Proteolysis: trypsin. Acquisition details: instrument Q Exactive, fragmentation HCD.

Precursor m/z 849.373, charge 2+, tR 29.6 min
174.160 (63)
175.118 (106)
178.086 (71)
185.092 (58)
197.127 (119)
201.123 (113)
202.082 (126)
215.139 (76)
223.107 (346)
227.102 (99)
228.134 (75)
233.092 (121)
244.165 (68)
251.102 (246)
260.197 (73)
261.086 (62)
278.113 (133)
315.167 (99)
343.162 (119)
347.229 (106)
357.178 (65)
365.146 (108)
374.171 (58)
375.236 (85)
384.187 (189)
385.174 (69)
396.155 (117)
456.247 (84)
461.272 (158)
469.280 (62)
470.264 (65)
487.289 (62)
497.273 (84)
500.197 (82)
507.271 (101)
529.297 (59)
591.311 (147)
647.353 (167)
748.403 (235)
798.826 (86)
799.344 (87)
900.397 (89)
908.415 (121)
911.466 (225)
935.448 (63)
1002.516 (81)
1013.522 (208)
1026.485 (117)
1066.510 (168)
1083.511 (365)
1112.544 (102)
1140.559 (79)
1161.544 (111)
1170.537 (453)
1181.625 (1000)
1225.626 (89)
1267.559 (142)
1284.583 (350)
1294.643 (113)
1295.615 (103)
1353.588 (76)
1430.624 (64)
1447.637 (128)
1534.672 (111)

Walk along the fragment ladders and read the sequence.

A neutral mass of 1696.731 Da follows from the precursor at m/z 849.373 with charge 2+.

y ions: C-terminus first, starting mass water plus a proton (19.018):
y2 260.197: +241.179 = possibly K + L/I
y3 347.229: +87.032 = S
y4 461.272: +114.043 = N
y5 647.353: +186.081 = W
y6 748.403: +101.050 = T
y7 911.466: +163.063 = Y
y8 1026.485: +115.019 = D
y9 1083.511: +57.026 = G
y10 1170.537: +87.026 = S
y11 1284.583: +114.046 = N
y12 1447.637: +163.054 = Y
y13 1534.672: +87.035 = S
From the final y ion to the full peptide (MH+): 163.07 = Y

Sequence with mass gaps: YSYNSGDYTWNS<241.179>.

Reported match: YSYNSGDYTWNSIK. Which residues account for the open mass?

- IK: calculated 241.179, observed 241.179
Its calculated mass is 1696.737 Da, and the precursor gives 1696.731.

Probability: 99%
Interpreted peaks: y2 +IK at 260.197 | y3 +S at 347.229 | y4 +N at 461.272 | y5 +W at 647.353 | y6 +T at 748.403 | y7 +Y at 911.466 | y8 +D at 1026.485 | y9 +G at 1083.511 | y10 +S at 1170.537 | y11 +N at 1284.583 | y12 +Y at 1447.637 | y13 +S at 1534.672 | b2 +YS at 251.102 | y11-NH3 at 1267.559 | y12-NH3 at 1430.624 | b2-H2O at 233.092 | b3-H2O at 396.155 | a2 at 223.107 | internal SI at 201.123 | internal NS at 202.082 | internal YN at 278.113 | internal NSI at 315.167 | internal SYN at 365.146